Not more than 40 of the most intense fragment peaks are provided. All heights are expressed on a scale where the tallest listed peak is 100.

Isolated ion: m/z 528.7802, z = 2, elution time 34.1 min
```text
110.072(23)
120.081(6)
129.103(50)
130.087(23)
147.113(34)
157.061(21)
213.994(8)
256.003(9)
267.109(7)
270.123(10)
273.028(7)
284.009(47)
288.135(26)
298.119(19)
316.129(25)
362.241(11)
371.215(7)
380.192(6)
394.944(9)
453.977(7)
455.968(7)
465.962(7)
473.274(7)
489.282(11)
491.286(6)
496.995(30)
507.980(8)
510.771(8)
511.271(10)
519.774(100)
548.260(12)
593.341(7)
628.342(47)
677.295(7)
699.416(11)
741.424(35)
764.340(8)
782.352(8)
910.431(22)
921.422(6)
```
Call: EWLHESKK
Match probability: 0.99
Modified residues: none
Chemical formula: C48H73N13O14
Mass error: +5.5 ppm
Matched intensity: 68%
Backbone bonds with an ion: 6 of 7
Protein match: Aurora kinase A- and ninein-interacting protein (AUNIP, Q9H7T9)
Protein positions: 199-206
Neutral mass: 1055.546 Da
Peak assignments: p-18^2 519.774; y1-18 129.103; y5 628.342; y6 741.424; y1 147.113; a2 288.135; b2 316.129; H immonium 110.072; y1-17 130.087; b7 910.431; b2-18 298.119; b4-18 548.260; y3 362.241; b6 782.352; b6-18 764.340; b5-18 677.295; y4-18 473.274; y6^2 371.215; int HE 267.109; int LHE 380.192; y4 491.286

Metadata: Sample source (organism): Homo sapiens. Fragmentation = HCD.